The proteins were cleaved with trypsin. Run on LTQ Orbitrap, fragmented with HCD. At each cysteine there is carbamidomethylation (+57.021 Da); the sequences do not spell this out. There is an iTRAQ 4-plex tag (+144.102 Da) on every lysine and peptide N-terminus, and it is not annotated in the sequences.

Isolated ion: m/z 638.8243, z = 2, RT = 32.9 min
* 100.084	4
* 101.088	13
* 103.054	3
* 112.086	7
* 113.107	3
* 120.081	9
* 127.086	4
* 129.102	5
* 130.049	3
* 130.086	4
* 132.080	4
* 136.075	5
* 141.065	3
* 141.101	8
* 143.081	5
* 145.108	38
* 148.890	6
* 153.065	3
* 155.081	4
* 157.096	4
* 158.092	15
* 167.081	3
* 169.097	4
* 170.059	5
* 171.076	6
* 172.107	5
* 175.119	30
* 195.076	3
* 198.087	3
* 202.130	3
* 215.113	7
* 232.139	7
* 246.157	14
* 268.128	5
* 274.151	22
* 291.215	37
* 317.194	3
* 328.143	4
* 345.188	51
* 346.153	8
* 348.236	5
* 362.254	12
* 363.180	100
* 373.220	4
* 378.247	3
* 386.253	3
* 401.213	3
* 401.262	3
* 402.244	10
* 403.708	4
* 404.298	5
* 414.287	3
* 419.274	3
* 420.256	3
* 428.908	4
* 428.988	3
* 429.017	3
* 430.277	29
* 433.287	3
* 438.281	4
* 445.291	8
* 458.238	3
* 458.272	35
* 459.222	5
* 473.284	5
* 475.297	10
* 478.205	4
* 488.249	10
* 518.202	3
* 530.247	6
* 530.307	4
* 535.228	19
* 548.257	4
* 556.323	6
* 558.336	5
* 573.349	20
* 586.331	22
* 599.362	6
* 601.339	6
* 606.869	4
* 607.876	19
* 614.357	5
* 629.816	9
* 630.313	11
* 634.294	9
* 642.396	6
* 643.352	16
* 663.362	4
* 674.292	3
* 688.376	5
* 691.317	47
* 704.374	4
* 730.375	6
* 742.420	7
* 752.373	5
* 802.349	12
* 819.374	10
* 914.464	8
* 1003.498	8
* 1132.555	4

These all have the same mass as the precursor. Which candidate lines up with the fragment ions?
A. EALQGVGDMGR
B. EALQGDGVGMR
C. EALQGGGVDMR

Answer: A

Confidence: almost certain
Peak annotations:
immonium R-NH3	112.086
internal-GV-CO	129.102
cleaved tag	145.108
internal-GV	157.096
y1-NH3	158.092
y1	175.119
y2-NH3	215.113
y2	232.139
a1	246.157
b1	274.151
a2	317.194
b2	345.188
y3-NH3	346.153
y3	363.180
a3	430.277
b3	458.272
y4	478.205
y5-NH3	518.202
y5	535.228
a4	558.336
b4	586.331
prec-H2O^2	629.816
prec-NH3^2	630.313
y6	634.294
b5	643.352
y7-NH3	674.292
y7	691.317
b6	742.420
y8-NH3	802.349
y8	819.374
b8	914.464
y10	1003.498